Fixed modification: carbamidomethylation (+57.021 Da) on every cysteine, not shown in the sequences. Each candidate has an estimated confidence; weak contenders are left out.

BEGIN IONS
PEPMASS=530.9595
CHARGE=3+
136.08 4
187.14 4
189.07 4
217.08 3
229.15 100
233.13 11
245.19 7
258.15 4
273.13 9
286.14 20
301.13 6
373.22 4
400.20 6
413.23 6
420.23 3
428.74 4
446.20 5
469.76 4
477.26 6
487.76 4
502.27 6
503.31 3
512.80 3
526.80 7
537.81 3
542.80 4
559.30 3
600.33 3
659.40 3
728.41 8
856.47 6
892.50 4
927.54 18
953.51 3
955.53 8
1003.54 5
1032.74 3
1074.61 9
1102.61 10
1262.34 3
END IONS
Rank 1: RGKAVTDQVFPYPL [90%]
Chemical formula: C74H115N19O20
Error: +0.1 ppm
Explained intensity: 57%
Backbone bonds with an ion: 6 of 13
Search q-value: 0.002
Order not fixed by the main ion series: R1-D7, P13-L14
Labelled peaks:
229.15	y2
927.54	a9
1102.61	b10
1074.61	a10
955.53	b9
728.41	b7
856.47	b8
542.80	b10-H2O++
469.76	b9-NH3++
428.74	b8++
136.08	immonium Y
217.08	internal TD
420.23	b8-NH3++
600.33	b11++

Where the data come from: Biological source: Caenorhabditis elegans. The sample: strain: syp-4::ha(ie29); gfp::cosa-1(meIs8); genotype: HA-tagged SYP-4, GFP-tagged COSA-1; material: meiotic nuclei from germline; time: young adult (48 hours after L1); medium: peptone-enriched nematode growth medium with E. coli OP50; treatment: bait: anti-HA antibody (SYP-4::HA); extract: anti-HA immunoprecipitation, in-gel digestion. Digestion enzyme: chymotrypsin.